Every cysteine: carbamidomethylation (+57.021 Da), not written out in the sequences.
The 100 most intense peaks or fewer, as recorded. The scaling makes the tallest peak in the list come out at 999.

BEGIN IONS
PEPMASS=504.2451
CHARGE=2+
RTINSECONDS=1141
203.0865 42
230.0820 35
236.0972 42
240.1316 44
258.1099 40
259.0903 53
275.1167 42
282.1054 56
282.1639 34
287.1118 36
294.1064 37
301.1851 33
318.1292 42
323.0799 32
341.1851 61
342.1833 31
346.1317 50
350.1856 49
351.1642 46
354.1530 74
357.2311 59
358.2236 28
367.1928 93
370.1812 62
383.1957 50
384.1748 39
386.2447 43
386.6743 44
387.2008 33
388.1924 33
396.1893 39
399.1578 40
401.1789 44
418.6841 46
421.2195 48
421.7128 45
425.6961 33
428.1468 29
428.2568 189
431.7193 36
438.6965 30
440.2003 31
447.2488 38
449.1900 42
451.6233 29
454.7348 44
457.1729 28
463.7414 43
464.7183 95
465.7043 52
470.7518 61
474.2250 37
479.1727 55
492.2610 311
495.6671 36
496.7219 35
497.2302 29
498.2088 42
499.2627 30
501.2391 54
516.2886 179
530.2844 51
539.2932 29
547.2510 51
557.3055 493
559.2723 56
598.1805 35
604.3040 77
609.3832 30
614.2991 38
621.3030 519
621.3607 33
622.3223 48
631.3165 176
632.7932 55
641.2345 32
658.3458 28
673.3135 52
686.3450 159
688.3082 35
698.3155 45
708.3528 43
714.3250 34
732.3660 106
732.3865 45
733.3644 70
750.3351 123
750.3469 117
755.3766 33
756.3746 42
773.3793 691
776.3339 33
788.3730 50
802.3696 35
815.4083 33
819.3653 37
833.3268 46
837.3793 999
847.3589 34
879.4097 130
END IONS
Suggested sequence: GISEEAVM(+15.99)R [0.99]
Mods: oxidation on M8
Error: +0.3 ppm
Explained intensity: 43%
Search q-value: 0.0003
Protein's organism: Caulobacter vibrioides
Residues the ladder does not order: G1-I2, V7-R9
Peak assignments:
y3 421.2195
y4 492.2610
y5 621.3030
y6 750.3469
y7 837.3793
y5-CH4SO 557.3055
y6-CH4SO 686.3450
y7-CH4SO 773.3793
y7-H2O 819.3653
b3-H2O 240.1316

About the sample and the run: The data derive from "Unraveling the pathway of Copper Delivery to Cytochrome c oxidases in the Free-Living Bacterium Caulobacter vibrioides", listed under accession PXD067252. Source species: Caulobacter vibrioides NA1000. Recorded for this sample: strain: NA1000; material: whole cells. The proteins had been digested by trypsin. The measurements were made on timsTOF Pro.